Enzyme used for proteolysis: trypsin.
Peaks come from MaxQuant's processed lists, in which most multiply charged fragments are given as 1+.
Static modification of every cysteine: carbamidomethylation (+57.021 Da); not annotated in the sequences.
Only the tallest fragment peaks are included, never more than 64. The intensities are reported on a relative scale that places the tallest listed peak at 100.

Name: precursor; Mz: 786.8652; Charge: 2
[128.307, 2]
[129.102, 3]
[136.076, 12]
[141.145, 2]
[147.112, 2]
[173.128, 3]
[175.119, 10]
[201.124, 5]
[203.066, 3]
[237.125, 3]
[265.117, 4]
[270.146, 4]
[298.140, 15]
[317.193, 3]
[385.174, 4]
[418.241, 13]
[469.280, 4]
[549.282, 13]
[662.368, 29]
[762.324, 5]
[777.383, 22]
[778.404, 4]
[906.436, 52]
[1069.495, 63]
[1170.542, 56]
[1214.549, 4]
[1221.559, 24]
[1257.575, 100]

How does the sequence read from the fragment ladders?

Precursor (2+) at m/z 786.8652: neutral mass 1571.716 Da.

Take water plus a proton (19.018) as the start and read the y series from the C-terminus:
y1 175.119: +156.101 = R
y3 317.193: +142.074 = a mass that would fit A + A
y4 418.241: +101.048 = T
y5 549.282: +131.041 = M
y6 662.368: +113.086 = L/I
y7 777.383: +115.015 = D
y8 906.436: +129.053 = E
y9 1069.495: +163.059 = Y
y10 1170.542: +101.047 = T
y11 1257.575: +87.033 = S
Gap between the last y ion and the whole peptide (MH+): 315.15 = an unresolved gap

What the steps support is [315.15 Da]STYEDLMT[142.074 Da]R; they leave the rest open. Any L could be I.

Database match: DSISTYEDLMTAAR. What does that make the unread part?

The gap of 315.15 is DSI, calculated 315.143.
The gap of 142.074 is AA, calculated 142.074.
Peptide mass: 1571.714 Da (calculated).

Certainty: firm, 99%
Fragment assignments: 1257.575 = y11, 1069.495 = y9, 1170.542 = y10, 906.436 = y8, 662.368 = y6, 777.383 = y7, 298.140 = b3-H2O, 549.282 = y5, 418.241 = y4, 136.076 = immonium Y, 175.119 = y1, 201.124 = SI internal, 265.117 = TY internal, 385.174 = b4-H2O, 317.193 = y3, 203.066 = b2, 173.128 = SI-CO internal, 237.125 = TY-CO internal